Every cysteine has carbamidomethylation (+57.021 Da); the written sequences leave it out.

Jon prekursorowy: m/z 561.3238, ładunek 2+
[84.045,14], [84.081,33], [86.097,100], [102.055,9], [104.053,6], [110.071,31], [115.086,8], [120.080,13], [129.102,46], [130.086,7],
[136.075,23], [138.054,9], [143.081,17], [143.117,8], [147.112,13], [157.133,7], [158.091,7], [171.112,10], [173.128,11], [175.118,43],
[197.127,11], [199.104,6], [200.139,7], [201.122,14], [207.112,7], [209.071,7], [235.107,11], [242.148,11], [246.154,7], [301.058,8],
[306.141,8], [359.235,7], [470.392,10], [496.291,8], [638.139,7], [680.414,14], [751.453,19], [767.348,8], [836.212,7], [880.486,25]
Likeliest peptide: AAVEAALHAIR
Estimated probability: 0.99
Alternatives: none close
Molecular formula: C49H84N16O14 | Taxon: Nitrospira moscoviensis | Neutral mass: 1120.633 Da
Labelled peaks: y1 at 175.118 | y3 at 359.235 | y4 at 496.291 | y6 at 680.414 | y7 at 751.453 | y8 at 880.486 | b2 at 143.081 | b3 at 242.148 | y1-17 at 158.091 | a2 at 115.086 | internal-AV-28 at 143.117 | internal-AV at 171.112 | imm. E-18 at 84.045 | imm. L/I at 86.097 | imm. E at 102.055 | imm. H at 110.071

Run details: Sample organism: Nitrospira moscoviensis. Sample details: run type: fraction series; strain: M-1; genome: NZ_CP011801.1; material: cells; medium: NOB mineral salts medium with nitrite; setting: membrane bioreactor, steady state; extract: soluble protein fraction, high pH reversed-phase fractionated; fraction: high pH fraction 4. Digestion: trypsin. Instrument for these spectra: Q Exactive.